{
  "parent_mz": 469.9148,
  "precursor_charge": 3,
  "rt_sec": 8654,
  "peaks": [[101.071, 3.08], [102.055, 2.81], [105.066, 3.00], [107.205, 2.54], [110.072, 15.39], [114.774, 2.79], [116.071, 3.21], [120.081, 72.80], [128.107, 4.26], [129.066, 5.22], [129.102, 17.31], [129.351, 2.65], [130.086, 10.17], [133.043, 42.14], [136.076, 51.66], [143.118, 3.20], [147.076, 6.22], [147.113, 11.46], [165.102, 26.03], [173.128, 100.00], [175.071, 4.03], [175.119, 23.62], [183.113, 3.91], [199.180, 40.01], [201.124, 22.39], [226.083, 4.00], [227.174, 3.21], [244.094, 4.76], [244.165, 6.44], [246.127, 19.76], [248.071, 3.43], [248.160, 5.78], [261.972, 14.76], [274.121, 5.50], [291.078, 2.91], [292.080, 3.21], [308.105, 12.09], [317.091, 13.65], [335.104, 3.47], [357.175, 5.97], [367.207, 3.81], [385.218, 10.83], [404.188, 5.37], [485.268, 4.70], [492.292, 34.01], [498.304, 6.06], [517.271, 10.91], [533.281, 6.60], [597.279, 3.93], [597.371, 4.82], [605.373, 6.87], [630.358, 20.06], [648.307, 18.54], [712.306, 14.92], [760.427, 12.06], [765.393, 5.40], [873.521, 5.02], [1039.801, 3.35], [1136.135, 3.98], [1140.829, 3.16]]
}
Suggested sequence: SISSC[+57.0215]IYVLHTK
Chance of being right: 0.99
Molecular formula: C62H102N16O19S
Calculated mass: 1406.7228 Da
Intensity explained: 49%
Backbone bonds with an ion: 9 of 11
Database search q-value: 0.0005
Residues whose order the peaks leave open: S1-I2
Peak annotations: 110.072 (H immonium), 116.071 (y2-NH3++), 129.102 (y1-H2O), 130.086 (y1-NH3), 133.043 (C(cam) immonium), 136.076 (Y immonium), 147.113 (y1), 173.128 (a2), 183.113 (b2-H2O), 201.124 (b2), 248.160 (y2), 317.091 (int. SSC[+57.0215]-H2O), 335.104 (int. SSC[+57.0215]), 357.175 (b4-H2O), 367.207 (y3-H2O), 385.218 (y3), 498.304 (y4), 517.271 (y8++), 597.371 (y5), 648.307 (b6), 760.427 (y6), 873.521 (y7)

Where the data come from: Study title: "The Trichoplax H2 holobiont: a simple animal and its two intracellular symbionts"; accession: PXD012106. The sample was sourced from Trichoplax sp. H2. Recorded for this sample: material: whole animals. For digestion, trypsin was used. Instrument: Q Exactive, HCD.